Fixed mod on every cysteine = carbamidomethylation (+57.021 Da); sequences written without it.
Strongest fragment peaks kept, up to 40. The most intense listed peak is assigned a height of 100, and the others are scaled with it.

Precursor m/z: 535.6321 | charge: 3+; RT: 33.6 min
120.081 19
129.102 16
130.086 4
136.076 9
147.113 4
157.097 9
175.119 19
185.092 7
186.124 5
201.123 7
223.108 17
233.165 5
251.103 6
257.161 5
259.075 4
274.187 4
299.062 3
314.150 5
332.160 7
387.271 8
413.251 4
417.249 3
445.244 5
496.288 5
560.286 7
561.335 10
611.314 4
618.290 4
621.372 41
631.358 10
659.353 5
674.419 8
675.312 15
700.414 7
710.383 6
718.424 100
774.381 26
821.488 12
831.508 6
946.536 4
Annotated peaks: 175.119 -> y1, 274.187 -> y2, 387.271 -> y3, 621.372 -> y5, 718.424 -> y6, 831.508 -> y7, 946.536 -> y8, 157.097 -> b2, 413.251 -> b4, 560.286 -> b5, 659.353 -> b6, 774.381 -> b7, 257.161 -> y2-NH3, 700.414 -> y6-H2O, 496.288 -> b5-CH4SO, 710.383 -> b7-CH4SO, 129.102 -> a2, 631.358 -> a6, 185.092 -> internal PS, 186.124 -> internal GK, 314.150 -> internal PSF-H2O, 332.160 -> internal PSF, 445.244 -> internal IPSF, 120.081 -> immonium F
Best candidate: VGKQM[+15.9949]VDIPSFLVR
P(correct): 99%
Theoretical neutral mass: 1603.8756 Da
Bond coverage: 10 of 13
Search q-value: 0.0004
Protein: 40S ribosomal protein S9, putative (PF3D7_0520000, Q8I3R0)
Residues: 136-149
Measured neutral mass: 1603.874 Da

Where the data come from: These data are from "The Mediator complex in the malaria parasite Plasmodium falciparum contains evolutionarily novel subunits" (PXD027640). Sample origin: Plasmodium falciparum 3D7. Sample details: strain: 3D7; genotype: PfMed31 HA-tagged; treatment: bait: PfMed31-HA. The proteins were cleaved with trypsin. Spectra from Q Exactive.